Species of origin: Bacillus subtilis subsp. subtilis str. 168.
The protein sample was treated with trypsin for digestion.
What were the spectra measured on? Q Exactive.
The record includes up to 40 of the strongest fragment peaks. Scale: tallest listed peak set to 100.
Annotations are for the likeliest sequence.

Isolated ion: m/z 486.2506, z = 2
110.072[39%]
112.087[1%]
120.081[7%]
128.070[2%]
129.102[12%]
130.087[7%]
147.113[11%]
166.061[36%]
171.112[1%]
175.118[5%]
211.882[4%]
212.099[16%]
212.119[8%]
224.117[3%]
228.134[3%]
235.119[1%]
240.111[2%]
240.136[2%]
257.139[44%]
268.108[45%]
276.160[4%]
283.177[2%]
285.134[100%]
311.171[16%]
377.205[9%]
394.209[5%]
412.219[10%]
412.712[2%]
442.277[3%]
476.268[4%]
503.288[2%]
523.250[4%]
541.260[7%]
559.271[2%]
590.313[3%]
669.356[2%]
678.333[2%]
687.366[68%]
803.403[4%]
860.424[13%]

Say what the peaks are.
y1 147.113 | y2 276.160 | y3 377.205 | y4 476.268 | y5 590.313 | y6 687.366 | y7++ 412.712 | b2 285.134 | y1-H2O 129.102 | y1-NH3 130.087 | y6-H2O 669.356 | b6-H2O 678.333 | a2 257.139 | int. HP 235.119 | int. PNV 311.171 | int. PNVT 412.219 | int. PNVTE 541.260 | Imm-H 110.072 | Imm-F 120.081

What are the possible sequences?
FHPNVTEK (99%)

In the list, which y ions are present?
y1, y2, y3, y4, y5, y6 and y7.

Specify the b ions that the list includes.
b2.